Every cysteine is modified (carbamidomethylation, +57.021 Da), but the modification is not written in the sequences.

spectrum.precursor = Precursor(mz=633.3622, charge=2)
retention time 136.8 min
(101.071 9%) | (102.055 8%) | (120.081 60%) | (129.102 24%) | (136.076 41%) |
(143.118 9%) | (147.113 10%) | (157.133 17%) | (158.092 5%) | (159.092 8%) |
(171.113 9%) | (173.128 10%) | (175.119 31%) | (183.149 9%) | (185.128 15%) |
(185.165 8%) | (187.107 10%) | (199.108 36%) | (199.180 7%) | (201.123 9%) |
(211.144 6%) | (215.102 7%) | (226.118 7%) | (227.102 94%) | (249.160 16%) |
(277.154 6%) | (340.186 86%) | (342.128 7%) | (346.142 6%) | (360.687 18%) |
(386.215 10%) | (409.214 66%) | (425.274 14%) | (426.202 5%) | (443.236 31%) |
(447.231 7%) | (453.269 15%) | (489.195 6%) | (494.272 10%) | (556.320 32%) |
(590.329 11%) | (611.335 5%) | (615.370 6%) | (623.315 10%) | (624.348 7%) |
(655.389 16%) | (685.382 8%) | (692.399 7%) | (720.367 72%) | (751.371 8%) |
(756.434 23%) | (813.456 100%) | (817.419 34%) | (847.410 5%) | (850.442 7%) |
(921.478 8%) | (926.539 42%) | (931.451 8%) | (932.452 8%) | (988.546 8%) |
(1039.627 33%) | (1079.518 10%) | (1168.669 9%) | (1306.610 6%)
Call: PELIGTVIGPGGR
Confidence: confident
Modified residues: none
Error: -3.2 ppm
Bonds covered: 10 of 12
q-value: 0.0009
Residues the ladder does not order: P10-G12
Marked peaks: immonium E (102.055), internal IG-CO (143.118), y(1)-NH3 (158.092), internal IG (171.113), internal TV-CO (173.128), y(1) (175.119), a(2) (199.108), internal TV (201.123), b(2) (227.102), b(3) (340.186), y(4) (386.215), a(4) (425.274), y(5) (443.236), b(4) (453.269), y(6) (556.320), b(6) (611.335), y(7) (655.389), b(7)-H2O (692.399), y(8) (756.434), y(9) (813.456), y(10) (926.539), y(11) (1039.627), y(12) (1168.669)

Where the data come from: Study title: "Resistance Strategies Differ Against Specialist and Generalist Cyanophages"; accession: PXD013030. The peptides come from proteins digested with trypsin. Instrument and fragmentation method: Q Exactive, HCD.